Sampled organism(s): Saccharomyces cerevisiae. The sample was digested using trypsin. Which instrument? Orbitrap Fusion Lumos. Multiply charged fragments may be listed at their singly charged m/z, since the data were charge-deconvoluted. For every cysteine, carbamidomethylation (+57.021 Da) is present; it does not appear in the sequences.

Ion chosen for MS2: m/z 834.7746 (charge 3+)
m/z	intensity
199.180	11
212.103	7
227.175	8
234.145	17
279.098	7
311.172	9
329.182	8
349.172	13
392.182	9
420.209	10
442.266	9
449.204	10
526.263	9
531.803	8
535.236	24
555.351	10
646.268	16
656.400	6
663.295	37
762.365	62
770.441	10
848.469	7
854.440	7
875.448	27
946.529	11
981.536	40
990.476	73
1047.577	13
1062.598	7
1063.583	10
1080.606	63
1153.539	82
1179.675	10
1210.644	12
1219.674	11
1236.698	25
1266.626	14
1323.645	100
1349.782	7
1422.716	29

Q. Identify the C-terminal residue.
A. Residue: lysine (K).

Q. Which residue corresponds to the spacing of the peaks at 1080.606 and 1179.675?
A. A difference of 99.069 is observed; it matches valine (V), residue mass 99.068.

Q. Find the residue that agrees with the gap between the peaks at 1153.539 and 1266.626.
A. Spacing 113.087 -> leucine or isoleucine (L/I), residue mass 113.084.

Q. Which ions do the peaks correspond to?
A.
ion	m/z
a2	199.18
PN internal	212.10
b2	227.18
y2	234.15
YD internal	279.10
PNV internal	311.17
LTN internal	329.18
y3	349.17
LYD internal	392.18
y4	420.21
b4	442.27
GLYD internal	449.20
y5	535.24
b5	555.35
y6-NH3	646.27
b6	656.40
y6	663.30
y7	762.37
b8	770.44
y8	875.45
b10	981.54
y9	990.48
b11-H2O	1062.60
b11-NH3	1063.58
b11	1080.61
y10	1153.54
b12	1179.68
b13-NH3	1219.67
b13	1236.70
y11	1266.63
y12	1323.65
b14	1349.78
y13	1422.72

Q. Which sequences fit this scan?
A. ILTNLTGGPNVVGLYDIVQDADSK
Probability: 99%
Other contenders: none in contention

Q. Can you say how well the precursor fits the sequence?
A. Since the calculated m/z is 834.7744, the error works out to +0.3 ppm.

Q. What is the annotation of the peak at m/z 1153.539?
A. The ion at m/z 1153.539 is y10, corresponding to the last 10 residues (YDIVQDADSK), charge 1+.